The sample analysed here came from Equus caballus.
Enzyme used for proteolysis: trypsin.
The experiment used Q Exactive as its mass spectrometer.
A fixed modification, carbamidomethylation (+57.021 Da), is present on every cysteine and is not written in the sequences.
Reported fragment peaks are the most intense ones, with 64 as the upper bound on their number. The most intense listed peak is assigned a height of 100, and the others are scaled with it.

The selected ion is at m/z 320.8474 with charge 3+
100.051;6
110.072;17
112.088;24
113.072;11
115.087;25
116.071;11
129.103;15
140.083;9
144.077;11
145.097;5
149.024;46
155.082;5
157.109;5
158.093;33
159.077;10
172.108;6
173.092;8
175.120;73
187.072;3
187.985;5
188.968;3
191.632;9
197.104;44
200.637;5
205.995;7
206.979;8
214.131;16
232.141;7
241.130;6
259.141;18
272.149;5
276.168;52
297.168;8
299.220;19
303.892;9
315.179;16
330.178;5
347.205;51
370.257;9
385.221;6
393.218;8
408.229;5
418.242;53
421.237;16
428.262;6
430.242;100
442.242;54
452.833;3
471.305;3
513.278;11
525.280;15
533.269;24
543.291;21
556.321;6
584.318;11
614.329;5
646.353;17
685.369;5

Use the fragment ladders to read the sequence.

Taking the precursor at m/z 320.8474 with its charge of 3+, we get a neutral mass of 959.520 Da.

Series: y; read from: C-terminus; start: water plus a proton (19.018):
y1 175.120: +156.102 = R
y2 276.168: +101.048 = T
y3 347.205: +71.037 = A
y4 418.242: +71.037 = A
y5 533.269: +115.027 = D
y6 646.353: +113.084 = L/I
Remainder from the last y ion to MH+: 314.17 = a mass that would fit K + W

Here is the b series, read from the N-terminus and starting from a proton (1.007):
b2 159.077: +158.070 = a mass that would fit A + S, or G + T
b3 315.179: +156.102 = R
b4 428.262: +113.083 = L/I
b5 543.291: +115.029 = D
b6 614.329: +71.038 = A
b7 685.369: +71.040 = A
From: last b ion; to: whole peptide (MH+ - H2O); difference: 257.15 = a mass that would fit E + K, or R + T

So far the sequence reads (158.070 Da)RLDAATR, with masses in place of the unread parts. L = Leu or Ile.

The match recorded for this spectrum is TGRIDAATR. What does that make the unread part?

TG weighs 158.069, for the gap of 158.070.
Peptide mass: 959.515 Da (calculated).

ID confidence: firm
Peak assignments: 112.088 -> R-NH3 immonium, 145.097 -> internal-AT-CO, 155.082 -> internal-AT-H2O, 157.109 -> y1-H2O, 158.093 -> b3++, 159.077 -> b2, 173.092 -> internal-AT, 175.120 -> y1, 187.072 -> internal-DA, 214.131 -> internal-GR, 259.141 -> y2-NH3, 272.149 -> b5++, 276.168 -> y2, 297.168 -> b3-H2O, 315.179 -> b3, 330.178 -> y3-NH3, 347.205 -> y3, 385.221 -> internal-RID, 393.218 -> y7-NH3++, 418.242 -> y4, 421.237 -> y8-H2O++, 428.262 -> b4, 430.242 -> y8++, 442.242 -> internal-GRID, 525.280 -> b5-H2O, 533.269 -> y5, 543.291 -> b5, 614.329 -> b6, 646.353 -> y6, 685.369 -> b7